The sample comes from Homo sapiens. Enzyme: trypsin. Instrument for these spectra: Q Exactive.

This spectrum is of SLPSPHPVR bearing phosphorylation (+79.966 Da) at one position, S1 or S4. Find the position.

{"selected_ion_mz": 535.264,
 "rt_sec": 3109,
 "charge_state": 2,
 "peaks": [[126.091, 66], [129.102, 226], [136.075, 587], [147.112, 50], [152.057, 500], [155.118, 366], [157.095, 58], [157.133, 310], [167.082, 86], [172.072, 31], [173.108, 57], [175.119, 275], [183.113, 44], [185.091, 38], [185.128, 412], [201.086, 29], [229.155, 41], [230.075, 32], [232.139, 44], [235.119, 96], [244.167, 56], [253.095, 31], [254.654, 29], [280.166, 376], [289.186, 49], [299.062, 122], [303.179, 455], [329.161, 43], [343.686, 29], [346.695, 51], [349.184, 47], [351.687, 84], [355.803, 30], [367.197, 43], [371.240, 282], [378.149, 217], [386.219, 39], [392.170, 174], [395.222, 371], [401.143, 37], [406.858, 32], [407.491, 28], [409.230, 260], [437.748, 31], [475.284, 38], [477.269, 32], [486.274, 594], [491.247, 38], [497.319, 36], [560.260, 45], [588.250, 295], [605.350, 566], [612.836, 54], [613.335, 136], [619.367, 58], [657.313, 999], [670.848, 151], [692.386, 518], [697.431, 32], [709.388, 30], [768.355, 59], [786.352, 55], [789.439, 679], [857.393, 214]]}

The modification is assigned to S1: S[Phospho]LPSPHPVR. The signal assigned to y7^2 at 395.222, y6 at 692.386 and y7 at 789.439 is compatible with S1 and not with S4.

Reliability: very high, 99%
Identified fragments:
internal-PS-H2O	167.082
y1	175.119
b2-H3PO4	183.113
internal-PS	185.091
internal-PH	235.119
a2	253.095
y4^2	254.654
b3-H3PO4	280.166
y5^2	303.179
y6^2	346.695
b4-H3PO4	367.197
y3	371.240
y7-H2O^2	386.219
y7^2	395.222
prec-H3PO4^2	486.274
y5	605.350
y6	692.386
y7	789.439